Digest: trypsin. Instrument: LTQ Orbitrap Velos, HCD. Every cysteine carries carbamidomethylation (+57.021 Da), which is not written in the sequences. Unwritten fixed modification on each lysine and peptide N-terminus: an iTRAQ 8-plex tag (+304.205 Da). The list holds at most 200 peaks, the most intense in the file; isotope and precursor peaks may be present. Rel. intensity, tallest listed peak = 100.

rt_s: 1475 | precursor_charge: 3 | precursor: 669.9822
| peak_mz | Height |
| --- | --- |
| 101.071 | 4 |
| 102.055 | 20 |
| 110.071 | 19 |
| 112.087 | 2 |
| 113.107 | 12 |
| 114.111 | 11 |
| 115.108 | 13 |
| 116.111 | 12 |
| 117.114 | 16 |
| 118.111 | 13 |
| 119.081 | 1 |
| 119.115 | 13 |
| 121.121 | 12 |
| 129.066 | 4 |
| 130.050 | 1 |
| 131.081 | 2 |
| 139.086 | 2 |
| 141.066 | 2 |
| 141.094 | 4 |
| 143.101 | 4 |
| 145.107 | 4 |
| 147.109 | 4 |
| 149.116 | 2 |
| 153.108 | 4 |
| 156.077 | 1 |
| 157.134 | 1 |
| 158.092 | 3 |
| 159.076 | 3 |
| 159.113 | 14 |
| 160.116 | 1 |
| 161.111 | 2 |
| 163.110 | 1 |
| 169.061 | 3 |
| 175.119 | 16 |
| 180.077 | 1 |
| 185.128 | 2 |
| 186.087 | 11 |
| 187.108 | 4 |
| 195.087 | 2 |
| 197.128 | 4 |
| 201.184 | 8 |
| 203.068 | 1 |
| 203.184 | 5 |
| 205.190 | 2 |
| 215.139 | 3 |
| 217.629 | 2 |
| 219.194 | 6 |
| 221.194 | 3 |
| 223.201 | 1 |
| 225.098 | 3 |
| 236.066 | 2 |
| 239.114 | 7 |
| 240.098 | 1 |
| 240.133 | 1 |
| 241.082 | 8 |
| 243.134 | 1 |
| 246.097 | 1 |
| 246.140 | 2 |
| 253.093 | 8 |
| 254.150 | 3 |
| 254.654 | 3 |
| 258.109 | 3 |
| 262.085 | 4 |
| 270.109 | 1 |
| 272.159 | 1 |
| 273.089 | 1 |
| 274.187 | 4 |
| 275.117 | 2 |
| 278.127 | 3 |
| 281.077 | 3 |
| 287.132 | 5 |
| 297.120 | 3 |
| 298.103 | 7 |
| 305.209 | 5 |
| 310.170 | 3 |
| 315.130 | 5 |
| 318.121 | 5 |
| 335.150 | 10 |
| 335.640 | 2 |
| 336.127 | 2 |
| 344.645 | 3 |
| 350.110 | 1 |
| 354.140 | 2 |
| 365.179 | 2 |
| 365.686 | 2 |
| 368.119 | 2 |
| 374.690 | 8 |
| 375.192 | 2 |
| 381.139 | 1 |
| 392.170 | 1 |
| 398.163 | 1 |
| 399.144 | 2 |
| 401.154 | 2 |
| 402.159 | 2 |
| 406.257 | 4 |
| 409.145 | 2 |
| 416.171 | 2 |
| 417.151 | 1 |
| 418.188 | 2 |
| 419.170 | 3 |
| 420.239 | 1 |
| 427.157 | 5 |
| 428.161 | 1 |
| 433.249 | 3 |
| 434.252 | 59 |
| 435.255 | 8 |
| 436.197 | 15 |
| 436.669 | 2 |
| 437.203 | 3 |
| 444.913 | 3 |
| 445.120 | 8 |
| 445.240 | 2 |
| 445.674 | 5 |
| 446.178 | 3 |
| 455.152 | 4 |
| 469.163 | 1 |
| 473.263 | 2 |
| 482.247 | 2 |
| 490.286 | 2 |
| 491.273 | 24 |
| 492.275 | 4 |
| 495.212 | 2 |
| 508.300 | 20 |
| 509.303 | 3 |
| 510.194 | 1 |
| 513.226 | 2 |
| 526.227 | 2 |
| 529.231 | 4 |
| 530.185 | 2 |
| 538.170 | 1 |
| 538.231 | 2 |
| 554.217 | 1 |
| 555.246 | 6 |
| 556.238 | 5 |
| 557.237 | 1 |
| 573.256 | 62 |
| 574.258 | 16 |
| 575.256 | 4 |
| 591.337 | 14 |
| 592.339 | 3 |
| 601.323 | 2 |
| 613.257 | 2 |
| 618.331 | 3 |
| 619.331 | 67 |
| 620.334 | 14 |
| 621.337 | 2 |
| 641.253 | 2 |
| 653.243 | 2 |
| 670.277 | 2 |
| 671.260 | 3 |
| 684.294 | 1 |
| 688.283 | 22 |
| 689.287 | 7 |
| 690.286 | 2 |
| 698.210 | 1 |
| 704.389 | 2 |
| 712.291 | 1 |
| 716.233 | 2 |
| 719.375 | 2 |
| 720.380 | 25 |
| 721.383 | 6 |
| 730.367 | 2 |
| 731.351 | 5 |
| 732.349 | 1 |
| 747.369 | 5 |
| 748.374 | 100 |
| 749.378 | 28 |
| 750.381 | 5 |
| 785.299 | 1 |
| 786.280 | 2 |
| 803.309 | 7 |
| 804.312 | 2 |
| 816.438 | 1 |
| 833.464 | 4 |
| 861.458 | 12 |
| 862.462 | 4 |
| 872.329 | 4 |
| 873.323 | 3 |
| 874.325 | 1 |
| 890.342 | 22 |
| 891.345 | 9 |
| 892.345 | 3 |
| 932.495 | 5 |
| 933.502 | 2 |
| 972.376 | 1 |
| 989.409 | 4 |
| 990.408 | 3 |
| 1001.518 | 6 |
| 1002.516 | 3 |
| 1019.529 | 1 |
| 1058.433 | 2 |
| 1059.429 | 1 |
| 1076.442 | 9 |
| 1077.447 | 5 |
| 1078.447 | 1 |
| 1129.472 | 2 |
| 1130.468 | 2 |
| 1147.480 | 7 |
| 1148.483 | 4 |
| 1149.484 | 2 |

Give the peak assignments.
y1 at 175.119; y2 at 335.150; y3 at 436.197; y4 at 573.256; y4 2+ at 287.132; y5 at 688.283; y5 2+ at 344.645; y6 at 803.309; y7 at 890.342; y7 2+ at 445.674; y8 at 989.409; y8 2+ at 495.212; y9 at 1076.442; y10 at 1147.480; b1 at 434.252; b2 at 491.273; b3 at 619.331; b4 at 748.374; b5 at 861.458; b6 at 932.495; b7 at 1019.529; y1-NH3 at 158.092; y2-NH3 at 318.121; y3-H2O at 418.188; y3-NH3 at 419.170; y4-H2O at 555.246; y4-H2O 2+ at 278.127; y5-H2O 2+ at 335.640; y6-H2O at 785.299; y6-NH3 at 786.280; y7-H2O at 872.329; y7-H2O 2+ at 436.669; y8-NH3 at 972.376; y9-H2O at 1058.433; y10-H2O at 1129.472; b2-H2O at 473.263; b3-H2O at 601.323; b4-H2O at 730.367; b4-NH3 at 731.351; b7-H2O at 1001.518; a1 at 406.257; a3 at 591.337; a4 at 720.380; a5 at 833.464; internal-AS-CO at 131.081; internal-AS-H2O at 141.066; internal-IA-CO at 157.134; internal-AS at 159.076; internal-SV-CO at 159.113; internal-IA at 185.128; internal-GQ at 186.087; internal-SV at 187.108; internal-SD at 203.068; internal-EI-CO at 215.139; internal-DH-CO at 225.098; internal-HT at 239.114; internal-QE-H2O at 240.098; internal-EI at 243.134; internal-DH at 253.093; internal-IAS-H2O at 254.150; internal-QE at 258.109; internal-TC at 262.085; internal-IAS at 272.159; internal-GQE-H2O at 297.120; internal-GQE at 315.130; internal-DHT-H2O at 336.127; internal-DHT at 354.140; internal-DDH at 368.119; internal-HTC-H2O at 381.139; internal-HTC at 399.144; internal-SDDH at 455.152; internal-DDHT at 469.163; immonium Q at 101.071; immonium E at 102.055; immonium H at 110.071; immonium R-NH3 at 112.087; whole tag at 305.209; reporter at 113.107; reporter at 114.111; reporter at 115.108; reporter at 116.111; reporter at 117.114; reporter at 118.111; reporter at 119.115; reporter at 121.121; internal-SV-CO isotope at 160.116; b1 isotope at 435.255; y3 isotope at 437.203; y7 2+ isotope at 446.178; b2 isotope at 492.275; y4 isotope at 574.258; y4 2nd isotope at 575.256; a3 isotope at 592.339; b3 isotope at 620.334; b3 2nd isotope at 621.337; y5 isotope at 689.287; y5 2nd isotope at 690.286; a4 isotope at 721.383; b4-NH3 isotope at 732.349; b4 isotope at 749.378; b4 2nd isotope at 750.381; y6 isotope at 804.312; b5 isotope at 862.462; y7-H2O isotope at 873.323; y7-H2O 2nd isotope at 874.325; y7 isotope at 891.345; y7 2nd isotope at 892.345; b6 isotope at 933.502; y8 isotope at 990.408; b7-H2O isotope at 1002.516; y9-H2O isotope at 1059.429; y9 isotope at 1077.447; y9 2nd isotope at 1078.447; y10-H2O isotope at 1130.468; y10 isotope at 1148.483; y10 2nd isotope at 1149.484

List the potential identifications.
EGQEIASVSDDHTCR
P(correct): 99%
Close rivals: nothing close